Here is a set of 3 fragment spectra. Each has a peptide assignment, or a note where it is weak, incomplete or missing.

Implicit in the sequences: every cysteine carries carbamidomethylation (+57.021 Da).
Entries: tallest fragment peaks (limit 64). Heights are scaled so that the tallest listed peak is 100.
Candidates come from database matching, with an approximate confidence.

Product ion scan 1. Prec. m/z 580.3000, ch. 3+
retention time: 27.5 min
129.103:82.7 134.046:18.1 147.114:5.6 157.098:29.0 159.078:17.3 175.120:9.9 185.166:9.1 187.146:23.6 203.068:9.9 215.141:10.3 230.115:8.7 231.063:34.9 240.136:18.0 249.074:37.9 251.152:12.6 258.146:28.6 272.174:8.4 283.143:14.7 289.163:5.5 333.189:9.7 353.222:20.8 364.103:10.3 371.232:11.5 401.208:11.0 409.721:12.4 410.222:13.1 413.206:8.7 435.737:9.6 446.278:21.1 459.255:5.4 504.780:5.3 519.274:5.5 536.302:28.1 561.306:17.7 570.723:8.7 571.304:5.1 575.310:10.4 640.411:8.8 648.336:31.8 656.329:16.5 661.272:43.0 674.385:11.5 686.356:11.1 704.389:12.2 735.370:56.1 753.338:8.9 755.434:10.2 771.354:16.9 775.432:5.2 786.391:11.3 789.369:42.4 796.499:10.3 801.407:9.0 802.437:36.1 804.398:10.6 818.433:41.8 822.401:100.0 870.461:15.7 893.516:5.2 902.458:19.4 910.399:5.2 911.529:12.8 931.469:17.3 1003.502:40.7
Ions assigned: y1 175.120 | y3 333.189 | y4 446.278 | y5 561.306 | y6 648.336 | y7 735.370 | y8 822.401 | b2 251.152 | b8 818.433 | b8 2+ 409.721 | b9 2+ 459.255 | y8-H2O 804.398 | b8-NH3 801.407 | b8-NH3 2+ 401.208 | internal APA 240.136 | b8 2+ iso1 410.222
Candidate: LHRGAPAN[Deamidated]VSSSDLTGR
ID confidence: favoured, 70%
Alternatives: LHR[Deamidated]GAPANVSSSDLTGR [outside chance, 20%]
Too few site-determining ions to place the modification firmly.
Protein's organism: Homo sapiens

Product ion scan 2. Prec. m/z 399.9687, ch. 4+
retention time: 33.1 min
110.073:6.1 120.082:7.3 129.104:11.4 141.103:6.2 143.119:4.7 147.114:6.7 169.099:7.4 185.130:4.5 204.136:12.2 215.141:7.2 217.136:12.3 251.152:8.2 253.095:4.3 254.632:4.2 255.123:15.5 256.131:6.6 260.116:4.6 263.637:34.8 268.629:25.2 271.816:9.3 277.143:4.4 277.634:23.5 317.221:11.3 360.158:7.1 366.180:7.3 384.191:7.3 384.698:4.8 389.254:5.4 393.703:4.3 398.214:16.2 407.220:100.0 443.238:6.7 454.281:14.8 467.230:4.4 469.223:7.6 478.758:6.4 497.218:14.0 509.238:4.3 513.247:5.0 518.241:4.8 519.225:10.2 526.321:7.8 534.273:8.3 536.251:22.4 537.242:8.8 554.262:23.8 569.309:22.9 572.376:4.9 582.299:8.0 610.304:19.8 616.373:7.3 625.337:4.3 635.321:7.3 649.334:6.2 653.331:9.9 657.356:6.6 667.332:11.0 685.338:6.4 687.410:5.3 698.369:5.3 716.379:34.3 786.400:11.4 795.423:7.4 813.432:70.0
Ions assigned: y1 147.114 | y2 204.136 | y3 317.221 | y4 454.281 | y5 569.309 | y6 716.379 | y7 813.432 | y7 2+ 407.220 | y7 3+ 271.816 | y1-H2O 129.104 | y6-H2O 698.369 | y7-H2O 795.423 | y7-H2O 2+ 398.214 | y12-H2O 2+ 649.334 | internal PA-CO 141.103 | internal PA 169.099 | internal HL 251.152 | internal DH 253.095 | internal PAS 256.131 | internal PFD 360.158 | internal DHL 366.180 | internal PASQ 384.191 | internal PFDH 497.218 | internal FDHL 513.247 | internal PFDHL 610.304 | imm(H) 110.073 | imm(F) 120.082
Candidate: IPASQTSVPFDHLGK
ID confidence: secure, 99%
Modified residues: none
Protein's organism: Homo sapiens

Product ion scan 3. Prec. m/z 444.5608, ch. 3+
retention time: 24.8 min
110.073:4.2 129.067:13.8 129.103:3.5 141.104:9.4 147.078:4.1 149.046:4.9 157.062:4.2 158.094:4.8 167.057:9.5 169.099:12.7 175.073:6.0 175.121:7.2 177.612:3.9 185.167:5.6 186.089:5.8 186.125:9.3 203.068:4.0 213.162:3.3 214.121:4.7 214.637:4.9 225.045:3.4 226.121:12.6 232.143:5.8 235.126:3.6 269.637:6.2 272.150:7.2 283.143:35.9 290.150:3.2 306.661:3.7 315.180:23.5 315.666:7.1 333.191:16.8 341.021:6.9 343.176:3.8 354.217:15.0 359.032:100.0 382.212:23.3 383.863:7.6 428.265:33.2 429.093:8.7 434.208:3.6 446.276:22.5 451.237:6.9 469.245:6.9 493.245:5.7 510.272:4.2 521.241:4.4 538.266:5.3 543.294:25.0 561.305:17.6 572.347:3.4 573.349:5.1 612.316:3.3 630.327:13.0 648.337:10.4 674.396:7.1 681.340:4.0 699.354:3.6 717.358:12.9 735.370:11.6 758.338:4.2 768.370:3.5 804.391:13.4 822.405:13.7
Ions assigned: y1 175.121 | y2 232.143 | y3 333.191 | y4 446.276 | y5 561.305 | y6 648.337 | y7 735.370 | y8 822.405 | b2 129.067 | b3 226.121 | b6 510.272 | y1-NH3 158.094 | y3-H2O 315.180 | y4-H2O 428.265 | y4-H2O 2+ 214.637 | y5-H2O 543.294 | y5-H2O 2+ 272.150 | y6-H2O 630.327 | y6-H2O 2+ 315.666 | y7-H2O 717.358 | y8-H2O 804.391 | b6-NH3 493.245 | internal AP-CO 141.104 | internal SS-CO 147.078 | internal SS-H2O 157.062 | internal AP 169.099 | internal SS 175.073 | internal AN 186.089 | internal NV-CO 186.125 | internal SD 203.068 | internal NV 214.121 | internal PAN 283.143 | internal PANV 382.212 | internal PANVS 469.245
Candidate: GAPANVSSSDLTGR
ID confidence: secure, 99%
Modified residues: none
Protein's organism: Homo sapiens

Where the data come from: This sample is of Homo sapiens origin. Enzyme used for proteolysis: trypsin. Fragment ions were generated by HCD.